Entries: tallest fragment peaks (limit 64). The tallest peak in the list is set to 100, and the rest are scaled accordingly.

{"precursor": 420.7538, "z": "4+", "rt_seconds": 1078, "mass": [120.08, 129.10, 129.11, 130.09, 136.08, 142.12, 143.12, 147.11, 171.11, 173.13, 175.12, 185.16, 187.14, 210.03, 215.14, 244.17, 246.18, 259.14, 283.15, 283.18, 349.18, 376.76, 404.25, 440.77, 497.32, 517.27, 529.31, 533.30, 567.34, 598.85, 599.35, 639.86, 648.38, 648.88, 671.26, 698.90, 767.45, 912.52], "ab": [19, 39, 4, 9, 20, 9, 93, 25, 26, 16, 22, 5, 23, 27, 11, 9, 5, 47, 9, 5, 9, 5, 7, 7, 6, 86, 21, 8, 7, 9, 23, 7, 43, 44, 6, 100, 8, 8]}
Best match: AVITVQRPGKIPASSR
Conf.: secure, 99%
Molecular formula: C73H130N24O21
Monoisotopic mass: 1678.9842 Da
Precursor error: +1.1 ppm
Share of listed intensity explained: 64%
Bond coverage: 8 of 15
Protein match: Laminin subunit beta-1 (Lamb1, P02469)
Residues: 627-642
Species: Mus musculus
Precursor neutral mass: 1678.986 Da
Peak assignments: 175.12: y1+, 349.18: y3+, 517.27: y5+, 259.14: y5++, 912.52: y9+, 598.85: y11++, 648.38: y12++, 698.90: y13++, 171.11: b2+, 639.86: y12-NH3++, 143.12: a2+, 187.14: internal IT-CO, 215.14: internal IT, 283.18: internal PGK, 648.88: y12++ M+1

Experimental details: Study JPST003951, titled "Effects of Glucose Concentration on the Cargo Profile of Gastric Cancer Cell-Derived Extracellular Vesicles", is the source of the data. Material from Mus musculus was analysed. Proteolysis was carried out with trypsin. Which instrument? Q Exactive.